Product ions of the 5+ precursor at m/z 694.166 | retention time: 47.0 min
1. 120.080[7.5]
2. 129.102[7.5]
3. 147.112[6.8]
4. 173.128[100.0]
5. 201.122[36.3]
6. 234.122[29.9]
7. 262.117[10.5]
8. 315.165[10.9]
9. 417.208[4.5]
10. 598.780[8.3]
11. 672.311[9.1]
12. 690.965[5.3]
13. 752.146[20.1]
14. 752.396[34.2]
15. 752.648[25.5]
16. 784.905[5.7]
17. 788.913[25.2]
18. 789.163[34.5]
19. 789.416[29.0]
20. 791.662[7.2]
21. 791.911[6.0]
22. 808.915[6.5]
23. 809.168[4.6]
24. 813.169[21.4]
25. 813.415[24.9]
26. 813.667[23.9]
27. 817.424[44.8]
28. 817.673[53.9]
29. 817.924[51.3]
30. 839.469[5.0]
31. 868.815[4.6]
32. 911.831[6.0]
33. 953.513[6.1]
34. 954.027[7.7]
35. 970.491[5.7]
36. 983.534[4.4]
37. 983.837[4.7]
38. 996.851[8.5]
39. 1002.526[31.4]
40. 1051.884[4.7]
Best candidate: TVNFGDTEEAKKQINDYVEKGTQGKIVDLVK (confidence 0.60)
Fragment assignments: a2 173.13, b2 201.12, y27^3 1002.53, b3 315.17, imm F 120.08, y1-18 129.10, y1 147.11, y17^2 953.51

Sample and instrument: Species: Homo sapiens. Fragmentation technique: HCD.